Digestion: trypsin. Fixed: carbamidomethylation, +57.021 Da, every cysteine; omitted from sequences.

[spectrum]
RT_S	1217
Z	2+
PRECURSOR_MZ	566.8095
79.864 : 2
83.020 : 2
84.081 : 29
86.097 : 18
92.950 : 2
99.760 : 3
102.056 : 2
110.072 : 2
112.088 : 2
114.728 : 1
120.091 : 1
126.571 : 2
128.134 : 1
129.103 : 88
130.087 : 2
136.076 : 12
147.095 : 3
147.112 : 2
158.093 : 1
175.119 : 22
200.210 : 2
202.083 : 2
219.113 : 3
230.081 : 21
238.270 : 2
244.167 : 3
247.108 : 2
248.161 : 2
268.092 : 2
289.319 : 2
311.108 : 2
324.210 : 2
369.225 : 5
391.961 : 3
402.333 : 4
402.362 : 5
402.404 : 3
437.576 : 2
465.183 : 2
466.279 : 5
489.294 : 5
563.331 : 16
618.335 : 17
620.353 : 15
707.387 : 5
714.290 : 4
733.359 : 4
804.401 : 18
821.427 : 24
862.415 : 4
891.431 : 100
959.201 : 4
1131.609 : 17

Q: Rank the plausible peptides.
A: {"IKSADEWKR": 0.99}

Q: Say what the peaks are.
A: 84.081 is imm K-17; 86.097 is imm L/I; 102.056 is imm E; 112.088 is imm R-17; 158.093 is y1-17; 175.119 is y1; 489.294 is y3; 618.335 is y4; 733.359 is y5; 804.401 is y6; 891.431 is y7

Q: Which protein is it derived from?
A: Triosephosphate isomerase (TPI, P48501), residues 155 to 163; the same sequence is also encoded elsewhere (other genes: 1).

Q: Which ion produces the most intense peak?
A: Identity of m/z 891.431: y7 - the last 7 residues (SADEWKR), charge 1+.

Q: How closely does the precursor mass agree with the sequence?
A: The calculated m/z is 566.8091, so the error is +0.7 ppm.